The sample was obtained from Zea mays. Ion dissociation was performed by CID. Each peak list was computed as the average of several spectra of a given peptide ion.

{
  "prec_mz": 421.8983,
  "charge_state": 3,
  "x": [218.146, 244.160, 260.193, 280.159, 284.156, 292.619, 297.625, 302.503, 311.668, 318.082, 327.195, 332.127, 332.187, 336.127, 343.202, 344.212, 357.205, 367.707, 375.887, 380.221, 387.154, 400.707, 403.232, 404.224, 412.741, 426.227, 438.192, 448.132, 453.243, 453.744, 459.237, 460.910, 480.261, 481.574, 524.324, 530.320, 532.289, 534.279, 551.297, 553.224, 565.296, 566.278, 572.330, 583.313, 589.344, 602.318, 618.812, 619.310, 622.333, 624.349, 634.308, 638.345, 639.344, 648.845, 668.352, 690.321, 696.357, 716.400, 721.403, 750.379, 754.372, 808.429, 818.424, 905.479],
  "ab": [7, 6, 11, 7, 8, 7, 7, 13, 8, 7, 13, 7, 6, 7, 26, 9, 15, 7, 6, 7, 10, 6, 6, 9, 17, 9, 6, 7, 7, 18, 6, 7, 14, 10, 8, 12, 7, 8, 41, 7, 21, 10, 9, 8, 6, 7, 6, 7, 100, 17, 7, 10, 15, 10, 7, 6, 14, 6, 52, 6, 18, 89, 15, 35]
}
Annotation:
internal PSV 284.16
y6²⁺ 311.67
y3 343.20
internal PSVAA 426.23
y9²⁺ 453.24
y4 480.26
y5 551.30
y6 622.33
y7 721.40
y8 808.43
y9 905.48
Best candidate: ASSLPSVAAHPAR
Est. probability: 0.99
Not ruled out: none
Molecular formula: C54H90N18O17
Calculated monoisotopic mass: 1262.6731 Da
Explained intensity: 44%
Stretches of unproven order: A1-L4, P11-R13